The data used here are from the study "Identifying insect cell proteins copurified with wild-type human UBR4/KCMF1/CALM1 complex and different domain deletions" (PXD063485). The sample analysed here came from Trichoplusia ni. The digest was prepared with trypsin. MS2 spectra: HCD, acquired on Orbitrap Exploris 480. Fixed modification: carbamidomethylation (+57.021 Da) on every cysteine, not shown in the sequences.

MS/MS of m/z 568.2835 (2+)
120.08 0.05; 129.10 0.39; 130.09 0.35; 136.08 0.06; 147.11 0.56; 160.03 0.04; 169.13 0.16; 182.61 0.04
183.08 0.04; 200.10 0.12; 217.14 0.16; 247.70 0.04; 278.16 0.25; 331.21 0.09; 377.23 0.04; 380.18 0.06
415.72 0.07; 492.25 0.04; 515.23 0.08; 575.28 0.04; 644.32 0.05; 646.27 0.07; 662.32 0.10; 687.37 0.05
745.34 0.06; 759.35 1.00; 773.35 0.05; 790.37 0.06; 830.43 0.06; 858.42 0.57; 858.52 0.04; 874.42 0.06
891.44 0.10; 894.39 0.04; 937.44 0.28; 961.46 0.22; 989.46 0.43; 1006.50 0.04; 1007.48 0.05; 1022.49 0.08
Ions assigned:
147.11: y1
278.16: y2
377.23: y3
492.25: y4
891.44: y7
1022.49: y8
644.32: b5
759.35: b6
380.18: b6 2+
858.42: b7
989.46: b8
129.10: y1-H2O
130.09: y1-NH3
874.42: y7-NH3
217.14: a2
830.43: a7
961.46: a8
515.23: int. QRDD
Rank 1: LMQRDDVMK (prob. 99%)
Mods: none; Elemental formula: C46H82N14O15S2; Calculated mass: 1134.5525 Da; Error: -0.1 ppm; Matched intensity: 74%; From protein: Eukaryotic translation initiation factor 3 subunit E (LOC113502235, A0A7E5WFR3); Precursor neutral mass: 1134.552 Da